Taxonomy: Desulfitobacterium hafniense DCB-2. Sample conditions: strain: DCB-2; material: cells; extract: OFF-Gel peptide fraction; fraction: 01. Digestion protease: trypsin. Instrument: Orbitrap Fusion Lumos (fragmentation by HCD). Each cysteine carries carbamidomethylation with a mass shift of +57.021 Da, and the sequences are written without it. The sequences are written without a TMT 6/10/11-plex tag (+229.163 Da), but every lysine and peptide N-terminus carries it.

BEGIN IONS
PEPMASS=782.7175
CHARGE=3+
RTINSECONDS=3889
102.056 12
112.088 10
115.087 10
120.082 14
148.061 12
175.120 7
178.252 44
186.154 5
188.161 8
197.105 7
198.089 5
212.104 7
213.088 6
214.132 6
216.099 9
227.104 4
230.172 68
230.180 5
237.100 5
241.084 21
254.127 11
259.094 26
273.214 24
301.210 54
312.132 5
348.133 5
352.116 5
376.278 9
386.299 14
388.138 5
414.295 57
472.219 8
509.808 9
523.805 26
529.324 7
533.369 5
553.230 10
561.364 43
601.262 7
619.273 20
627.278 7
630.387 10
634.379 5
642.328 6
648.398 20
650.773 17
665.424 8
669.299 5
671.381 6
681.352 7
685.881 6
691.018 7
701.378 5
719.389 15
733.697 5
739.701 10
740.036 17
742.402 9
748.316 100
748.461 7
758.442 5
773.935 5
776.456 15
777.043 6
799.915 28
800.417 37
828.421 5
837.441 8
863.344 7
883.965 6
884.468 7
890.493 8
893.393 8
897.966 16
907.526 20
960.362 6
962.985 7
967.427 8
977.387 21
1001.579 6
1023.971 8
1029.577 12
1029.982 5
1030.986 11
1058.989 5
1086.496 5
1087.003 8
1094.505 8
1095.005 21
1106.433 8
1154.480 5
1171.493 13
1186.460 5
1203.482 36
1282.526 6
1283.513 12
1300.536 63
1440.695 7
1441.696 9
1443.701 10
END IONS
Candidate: AIFSQNRPPENDGREEEE
Posterior probability: 0.99
Next best: -
Precursor mass error: +9.4 ppm
Intensity explained: 65%
Backbone bonds with an ion: 14 of 17
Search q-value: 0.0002
From protein: Transcriptional regulator, AbrB family (Dhaf_1655, B8FPH6)
Organism: Desulfitobacterium hafniense
Order taken from the database: R14-E17
Ion assignments:
102.056  immonium E
112.088  immonium R-17
120.082  immonium F
148.061  y1
198.089  SQ-18 internal
214.132  GR internal
216.099  SQ internal
227.104  PE internal
230.172  cleaved tag
259.094  y2-18
273.214  a1
301.210  b1
386.299  a2
388.138  y3-18
414.295  b2
472.219  GREE internal
523.805  b7(2+)
533.369  a3
553.230  PPEND internal
561.364  b3
630.387  b4-18
648.398  b4
650.773  y11(2+)
669.299  PENDGR internal
742.402  b11(2+)
748.316  y6
748.461  a5
758.442  b5-18
776.456  b5
777.043  parent-17(3+)
799.915  b12(2+)
800.417  b12(2+) 13C
828.421  b13(2+)
863.344  y7
890.493  b6
893.393  y15(2+)
897.966  b14-17(2+)
960.362  y8-17
977.387  y8
1029.577  b7-17
1106.433  y9
1186.460  y10-17
1203.482  y10
1282.526  y11-18
1283.513  y11-17
1300.536  y11